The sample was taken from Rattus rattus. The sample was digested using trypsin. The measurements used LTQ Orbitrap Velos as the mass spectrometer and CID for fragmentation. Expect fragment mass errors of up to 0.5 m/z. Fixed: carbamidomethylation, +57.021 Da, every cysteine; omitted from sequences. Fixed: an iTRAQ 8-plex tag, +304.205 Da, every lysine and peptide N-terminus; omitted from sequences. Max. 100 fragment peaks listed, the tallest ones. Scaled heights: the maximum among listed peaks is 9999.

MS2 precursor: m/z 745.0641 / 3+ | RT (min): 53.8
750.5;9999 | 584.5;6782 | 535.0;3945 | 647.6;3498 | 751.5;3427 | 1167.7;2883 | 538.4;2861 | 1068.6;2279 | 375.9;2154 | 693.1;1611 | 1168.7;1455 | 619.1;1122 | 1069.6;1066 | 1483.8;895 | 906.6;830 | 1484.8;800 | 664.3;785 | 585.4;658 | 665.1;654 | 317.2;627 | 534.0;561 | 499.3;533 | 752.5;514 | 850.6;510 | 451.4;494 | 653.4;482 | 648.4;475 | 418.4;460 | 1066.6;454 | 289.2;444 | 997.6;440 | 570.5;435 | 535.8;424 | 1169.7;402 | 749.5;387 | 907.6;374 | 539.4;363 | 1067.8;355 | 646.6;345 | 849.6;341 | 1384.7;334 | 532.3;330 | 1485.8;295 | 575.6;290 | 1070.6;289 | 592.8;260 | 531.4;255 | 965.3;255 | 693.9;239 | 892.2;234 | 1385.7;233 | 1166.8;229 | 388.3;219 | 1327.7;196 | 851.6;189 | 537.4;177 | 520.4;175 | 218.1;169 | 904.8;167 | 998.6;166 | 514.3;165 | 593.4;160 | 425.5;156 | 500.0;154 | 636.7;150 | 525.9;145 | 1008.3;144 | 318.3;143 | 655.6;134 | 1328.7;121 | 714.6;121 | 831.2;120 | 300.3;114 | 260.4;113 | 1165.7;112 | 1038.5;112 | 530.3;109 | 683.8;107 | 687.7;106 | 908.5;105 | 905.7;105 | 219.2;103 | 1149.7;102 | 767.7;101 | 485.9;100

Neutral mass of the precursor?
By the relation M = (m/z − 1.00728) × 3, M is 2232.170 Da.

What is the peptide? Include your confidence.
ILDGM[Oxidation]FAVCGVPDSK
Estimated confidence: 99%
Next best: nothing close

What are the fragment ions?
- y4++, 375.9
- b1, 418.4
- y1, 451.4
- b2, 531.4
- y7++, 534.0
- b7++, 535.0
- y2, 538.4
- y2 isotope, 539.4
- b8-H2O++, 575.6
- b8++, 584.5
- y9++, 619.1
- b3, 646.6
- y3, 653.4
- b10++, 693.1
- y4, 750.5
- y4 isotope, 751.5
- y5, 849.6
- b5, 850.6
- b5 isotope, 851.6
- b14++, 892.2
- y6, 906.6
- y6 isotope, 907.6
- b6, 997.6
- b6 isotope, 998.6
- y7, 1066.6
- y7 isotope, 1067.8
- b7, 1068.6
- b7 isotope, 1069.6
- y8, 1165.7
- b8, 1167.7
- b8 isotope, 1168.7
- b10, 1384.7
- b10 isotope, 1385.7
- b11, 1483.8
- b11 isotope, 1484.8

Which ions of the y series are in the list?
y1, y2, y3, y4, y5, y6, y7, y8 and y9.

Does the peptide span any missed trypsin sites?
None.

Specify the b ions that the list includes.
b1, b2, b3, b5, b6, b7, b8, b10, b11 and b14.

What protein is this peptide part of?
Histidine--tRNA ligase, cytoplasmic (Hars1, Q4QQV4, Rattus norvegicus), residues 216 to 230.